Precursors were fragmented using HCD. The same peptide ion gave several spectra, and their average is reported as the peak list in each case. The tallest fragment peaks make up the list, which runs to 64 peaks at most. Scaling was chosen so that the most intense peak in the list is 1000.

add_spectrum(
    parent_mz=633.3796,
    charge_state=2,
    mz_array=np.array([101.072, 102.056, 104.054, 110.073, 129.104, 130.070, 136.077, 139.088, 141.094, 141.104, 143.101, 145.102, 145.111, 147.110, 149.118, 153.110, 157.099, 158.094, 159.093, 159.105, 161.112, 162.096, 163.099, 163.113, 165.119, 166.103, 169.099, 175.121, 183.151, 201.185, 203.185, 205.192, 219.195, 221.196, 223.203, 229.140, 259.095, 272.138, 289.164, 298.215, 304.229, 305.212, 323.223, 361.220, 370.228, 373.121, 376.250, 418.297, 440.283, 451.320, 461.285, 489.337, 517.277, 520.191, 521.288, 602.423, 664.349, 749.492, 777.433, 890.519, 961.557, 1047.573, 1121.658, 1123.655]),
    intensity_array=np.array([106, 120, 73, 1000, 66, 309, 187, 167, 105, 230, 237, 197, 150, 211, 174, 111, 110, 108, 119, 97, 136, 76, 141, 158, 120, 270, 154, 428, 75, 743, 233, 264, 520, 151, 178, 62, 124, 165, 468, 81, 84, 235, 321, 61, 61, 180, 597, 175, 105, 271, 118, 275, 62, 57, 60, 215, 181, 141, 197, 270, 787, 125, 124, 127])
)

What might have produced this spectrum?
[iTRAQ8plex]-ALLFVENR
Conf.: very high

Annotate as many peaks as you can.
102.06: imm(E); 158.09: y1-17; 175.12: y1; 272.14: y2-17; 289.16: y2; 305.21: whole tag; 376.25: b1; 489.34: b2; 517.28: y4; 602.42: b3; 664.35: y5; 749.49: b4; 777.43: y6; 890.52: y7

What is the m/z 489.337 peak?
At m/z 489.337 the ion is b2, which denotes the first 2 residues (AL), charge 1+.

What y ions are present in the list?
y1, y2, y4, y5, y6 and y7.

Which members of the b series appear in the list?
b1, b2, b3 and b4.